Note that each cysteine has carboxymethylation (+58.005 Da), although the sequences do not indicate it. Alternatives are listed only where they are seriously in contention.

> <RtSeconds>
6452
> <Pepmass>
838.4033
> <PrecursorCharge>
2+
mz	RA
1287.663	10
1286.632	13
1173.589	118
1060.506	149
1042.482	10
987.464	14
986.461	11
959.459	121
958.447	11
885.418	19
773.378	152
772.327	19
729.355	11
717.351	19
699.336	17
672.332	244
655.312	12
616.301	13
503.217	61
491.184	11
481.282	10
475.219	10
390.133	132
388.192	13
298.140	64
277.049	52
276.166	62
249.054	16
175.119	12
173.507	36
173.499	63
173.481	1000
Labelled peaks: y1 at 175.119, a2 at 249.054, y2 at 276.166, b2 at 277.049, int(CLI) at 388.192, b3 at 390.133, a4 at 475.219, b4 at 503.217, b5 at 616.301, y6 at 672.332, b6-H2O at 699.336, b6 at 717.351, y7 at 773.378, b7-H2O at 885.418, y8 at 959.459, b8-H2O at 986.461, y9 at 1060.506, y10 at 1173.589
Candidates, best first:
#1 DCLILTWTPPSDTR - 99%
Chemical formula: C73H114N18O25S | Precursor error: -0.2 ppm | Share of listed intensity explained: 49% | Backbone bonds with an ion: 9 of 13 | Precursor neutral mass: 1674.792 Da | Order not fixed by the main ion series: D1-C2, P9-D12

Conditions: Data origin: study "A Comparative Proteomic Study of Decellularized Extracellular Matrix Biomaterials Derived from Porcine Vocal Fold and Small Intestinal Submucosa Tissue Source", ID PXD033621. The sample was taken from Sus scrofa. The sample: material: vocal fold; treatment: native (not decellularized). Cleaved with trypsin. Spectrometer: Orbitrap Fusion.